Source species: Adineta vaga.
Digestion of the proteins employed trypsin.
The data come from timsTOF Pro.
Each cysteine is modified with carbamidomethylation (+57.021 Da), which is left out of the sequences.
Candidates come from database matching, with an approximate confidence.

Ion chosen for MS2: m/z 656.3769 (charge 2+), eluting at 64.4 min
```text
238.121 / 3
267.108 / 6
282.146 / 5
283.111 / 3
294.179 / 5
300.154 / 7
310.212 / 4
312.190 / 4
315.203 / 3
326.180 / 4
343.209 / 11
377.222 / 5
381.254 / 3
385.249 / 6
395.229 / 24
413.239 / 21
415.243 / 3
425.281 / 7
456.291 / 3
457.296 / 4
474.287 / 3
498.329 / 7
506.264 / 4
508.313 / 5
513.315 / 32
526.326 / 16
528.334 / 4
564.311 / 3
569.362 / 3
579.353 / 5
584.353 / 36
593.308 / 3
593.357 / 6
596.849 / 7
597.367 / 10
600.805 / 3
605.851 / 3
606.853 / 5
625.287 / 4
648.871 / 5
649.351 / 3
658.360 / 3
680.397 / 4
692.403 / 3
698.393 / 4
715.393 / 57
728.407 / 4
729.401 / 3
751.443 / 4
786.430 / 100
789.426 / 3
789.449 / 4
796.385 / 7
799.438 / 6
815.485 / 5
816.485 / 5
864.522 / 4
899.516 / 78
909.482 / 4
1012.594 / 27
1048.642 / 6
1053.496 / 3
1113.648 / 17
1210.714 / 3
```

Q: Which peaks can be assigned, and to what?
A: [(786.430, "y8"), (899.516, "y9"), (715.393, "y7"), (584.353, "y6"), (513.315, "y5"), (1012.594, "y10"), (395.229, "b4-18"), (413.239, "b4"), (1113.648, "y11"), (526.326, "b5"), (343.209, "y3"), (597.367, "b6"), (300.154, "b3"), (596.849, "y12-18^2"), (498.329, "a5"), (799.438, "b8"), (579.353, "b6-18"), (282.146, "b3-18"), (508.313, "b5-18"), (326.180, "y3-17"), (728.407, "b7"), (312.190, "internal PTI"), (456.291, "y4"), (605.851, "y12^2"), (1210.714, "y12")]

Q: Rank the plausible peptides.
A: TPTIIAMAGLPAR
Confidence: 0.99
Next best: none found